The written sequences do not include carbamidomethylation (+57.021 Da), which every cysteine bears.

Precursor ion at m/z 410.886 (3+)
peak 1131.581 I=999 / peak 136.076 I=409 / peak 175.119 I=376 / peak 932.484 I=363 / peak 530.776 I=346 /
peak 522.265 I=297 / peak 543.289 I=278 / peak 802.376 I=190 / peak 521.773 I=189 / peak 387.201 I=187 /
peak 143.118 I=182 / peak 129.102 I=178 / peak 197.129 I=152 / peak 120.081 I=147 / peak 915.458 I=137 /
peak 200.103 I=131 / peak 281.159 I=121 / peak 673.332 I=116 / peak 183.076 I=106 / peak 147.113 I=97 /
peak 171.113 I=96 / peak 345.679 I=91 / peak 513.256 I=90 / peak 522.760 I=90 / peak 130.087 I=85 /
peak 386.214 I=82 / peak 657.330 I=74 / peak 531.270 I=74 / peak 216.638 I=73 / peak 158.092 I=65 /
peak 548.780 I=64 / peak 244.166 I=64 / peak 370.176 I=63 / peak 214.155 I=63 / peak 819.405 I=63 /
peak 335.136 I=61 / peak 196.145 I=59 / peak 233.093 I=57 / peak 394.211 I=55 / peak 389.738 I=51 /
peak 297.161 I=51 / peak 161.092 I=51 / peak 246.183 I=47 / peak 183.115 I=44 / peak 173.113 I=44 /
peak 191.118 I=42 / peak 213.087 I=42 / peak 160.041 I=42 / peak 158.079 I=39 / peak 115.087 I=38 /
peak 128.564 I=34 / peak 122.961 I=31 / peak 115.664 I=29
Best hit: VAQLEEERTR
Probability correct: 0.99
Also possible: nothing close
Modifications: none; Formula: C50H87N17O19; Matched intensity: 58%; Precursor neutral mass: 1229.636 Da
Annotated peaks: 143.118 -> a2, 158.092 -> y1-NH3, 171.113 -> b2, 175.119 -> y1, 200.103 -> AQ internal, 216.638 -> y3++, 281.159 -> y4++, 345.679 -> y5++, 387.201 -> ERT internal, 521.773 -> y8-H2O++, 522.265 -> y8-NH3++, 530.776 -> y8++, 673.332 -> y5-NH3, 802.376 -> y6-NH3, 819.405 -> y6, 915.458 -> y7-NH3, 932.484 -> y7, 1131.581 -> y9

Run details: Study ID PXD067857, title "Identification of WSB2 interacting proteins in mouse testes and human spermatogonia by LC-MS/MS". The study's record names Homo sapiens and Mus musculus. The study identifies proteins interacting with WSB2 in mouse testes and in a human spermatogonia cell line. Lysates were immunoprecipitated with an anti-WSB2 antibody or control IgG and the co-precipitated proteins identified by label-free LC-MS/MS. Conditions of this sample: material: testis lysate; treatment: control IgG pull-down. Digestion enzyme: trypsin. The instrument used was Orbitrap Fusion Lumos. Peaks come from MaxQuant's processed lists, in which most multiply charged fragments are given as 1+.